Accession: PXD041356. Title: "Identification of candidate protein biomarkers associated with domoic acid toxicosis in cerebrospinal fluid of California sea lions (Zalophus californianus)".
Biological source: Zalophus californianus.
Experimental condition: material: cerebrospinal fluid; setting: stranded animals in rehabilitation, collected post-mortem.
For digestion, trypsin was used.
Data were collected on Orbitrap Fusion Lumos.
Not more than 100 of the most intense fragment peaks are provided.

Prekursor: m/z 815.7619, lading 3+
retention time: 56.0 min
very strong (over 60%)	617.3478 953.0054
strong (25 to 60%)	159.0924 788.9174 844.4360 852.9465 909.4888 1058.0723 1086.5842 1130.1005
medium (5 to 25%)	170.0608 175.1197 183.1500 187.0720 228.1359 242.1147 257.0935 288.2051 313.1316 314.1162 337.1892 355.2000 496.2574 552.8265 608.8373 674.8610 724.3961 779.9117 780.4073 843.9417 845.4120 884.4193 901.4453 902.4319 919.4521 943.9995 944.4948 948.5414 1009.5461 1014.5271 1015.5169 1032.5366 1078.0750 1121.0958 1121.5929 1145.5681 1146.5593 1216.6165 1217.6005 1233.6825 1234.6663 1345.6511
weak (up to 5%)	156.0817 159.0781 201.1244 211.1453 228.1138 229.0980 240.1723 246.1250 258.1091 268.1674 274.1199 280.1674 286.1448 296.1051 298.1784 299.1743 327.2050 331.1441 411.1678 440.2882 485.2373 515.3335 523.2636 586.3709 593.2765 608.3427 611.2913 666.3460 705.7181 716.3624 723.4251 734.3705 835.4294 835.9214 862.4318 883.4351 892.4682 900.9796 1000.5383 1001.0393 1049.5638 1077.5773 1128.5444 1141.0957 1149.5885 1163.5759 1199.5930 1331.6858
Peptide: WSGPLSLQEVDERPQHALQVR (99%)
Modified residues: none; Calculated mass: 2444.2561 Da; Matched intensity: 75%; Backbone bonds with an ion: 17 of 20; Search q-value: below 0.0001; Source protein: Phosphatidylethanolamine-binding protein 1 (PEBP1, A0A6J2BRS3); Location: 8-28; Order not fixed by the main ion series: P14-Q15, L18-V20
Peak labels:
* 953.0054 = y16++
* 617.3478 = y10++
* 909.4888 = y15++
* 852.9465 = y14++
* 1130.1005 = y20++
* 1086.5842 = y19++
* 159.0924 = immonium W
* 788.9174 = y13++
* 844.4360 = y14-NH3++
* 1058.0723 = y18++
* 948.5414 = y8
* 1009.5461 = y17++
* 724.3961 = y12++
* 175.1197 = y1
* 944.4948 = y16-NH3++
* 552.8265 = y9++
* 674.8610 = y11++
* 843.9417 = y14-H2O++
* 183.1500 = int PL-CO
* 1121.5929 = y20-NH3++
* 1233.6825 = y10
* 943.9995 = y16-H2O++
* 1078.0750 = y19-NH3++
* 313.1316 = b3-H2O
* 242.1147 = int SGP
* 1121.0958 = y20-H2O++
* 780.4073 = y13-NH3++
* 355.2000 = int SGPL
* 228.1359 = int QV
* 608.8373 = y10-NH3++
* 779.9117 = y13-H2O++
* 608.3427 = y10-H2O++
* 1331.6858 = y11-NH3
* 298.1784 = int PLS
* 723.4251 = y6
* 246.1250 = a2
* 1049.5638 = y18-NH3++
* 705.7181 = y18+++
* 586.3709 = y5
* 280.1674 = int PLS-H2O
* 274.1199 = b2
* 331.1441 = b3
* 1001.0393 = y17-NH3++
* 211.1453 = int PL
* 900.9796 = y15-NH3++
* 1077.5773 = y19-H2O++
* 268.1674 = int GPL
* 515.3335 = y4
* 523.2636 = b5-H2O
* 1000.5383 = y17-H2O++
* 201.1244 = int LS
* 666.3460 = y11-NH3++
* 258.1091 = int QE